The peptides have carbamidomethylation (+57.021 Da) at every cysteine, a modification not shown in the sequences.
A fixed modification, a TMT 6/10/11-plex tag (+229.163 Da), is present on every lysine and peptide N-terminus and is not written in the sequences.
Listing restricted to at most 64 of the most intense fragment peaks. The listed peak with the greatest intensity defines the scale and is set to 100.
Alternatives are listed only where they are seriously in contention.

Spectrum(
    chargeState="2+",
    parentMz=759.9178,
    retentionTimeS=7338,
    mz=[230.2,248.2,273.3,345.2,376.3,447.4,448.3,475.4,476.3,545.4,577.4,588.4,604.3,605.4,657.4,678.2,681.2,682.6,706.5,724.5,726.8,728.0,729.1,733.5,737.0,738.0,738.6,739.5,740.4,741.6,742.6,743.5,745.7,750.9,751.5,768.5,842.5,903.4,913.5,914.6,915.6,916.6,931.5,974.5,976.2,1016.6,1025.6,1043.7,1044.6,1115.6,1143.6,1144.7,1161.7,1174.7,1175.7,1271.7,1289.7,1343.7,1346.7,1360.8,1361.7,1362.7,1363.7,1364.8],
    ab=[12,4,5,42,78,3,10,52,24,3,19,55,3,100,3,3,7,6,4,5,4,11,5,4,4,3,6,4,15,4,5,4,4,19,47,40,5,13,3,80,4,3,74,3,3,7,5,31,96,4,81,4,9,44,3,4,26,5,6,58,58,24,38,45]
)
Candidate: DMEYYLVK, 99%
Modified residues: only the fixed ones; Formula: C65[13C]8H113N11[15N]2O19S; Monoisotopic mass: 1517.8205 Da; Precursor mass error: +0.3 ppm; Matched intensity: 71%; Bond coverage: 7 of 7; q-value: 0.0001; From protein: Histone-lysine N-methyltransferase SUV39H2 (SUV39H2, Q9H5I1); Protein positions: 60-67; Measured neutral mass: 1517.821 Da
Fragment matches: 345.2 b1, 376.3 y1, 448.3 a2, 475.4 y2, 476.3 b2, 577.4 a3, 588.4 y3, 605.4 b3, 733.5 y4-H2O, 740.4 a4, 750.9 parent-H2O 2+, 751.5 y4, 768.5 b4, 903.4 a5, 913.5 b5-H2O, 914.6 y5, 915.6 y5 iso1, 931.5 b5, 1016.6 a6, 1025.6 y6-H2O, 1043.7 y6, 1044.6 b6, 1115.6 a7, 1143.6 b7, 1144.7 b7 iso1, 1174.7 y7, 1175.7 y7 iso1

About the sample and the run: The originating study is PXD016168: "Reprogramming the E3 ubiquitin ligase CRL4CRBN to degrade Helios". The material is from Homo sapiens. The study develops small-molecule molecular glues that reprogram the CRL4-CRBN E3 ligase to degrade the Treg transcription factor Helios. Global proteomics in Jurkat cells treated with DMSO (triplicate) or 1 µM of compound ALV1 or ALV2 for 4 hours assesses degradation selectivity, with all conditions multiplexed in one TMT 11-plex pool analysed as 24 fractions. Sample conditions: run type: fraction series; strain: Jurkat; material: cells; health: T-cell acute lymphoblastic leukemia cell line; time: 4 hours; tmt channels: vehicle (DMSO) x3, ALV1 1 µM, ALV2 1 µM; fraction: 10. The digestion used trypsin. MS instrument: Orbitrap Fusion Lumos | fragmentation: CID. Expect fragment mass errors of up to 0.5 m/z.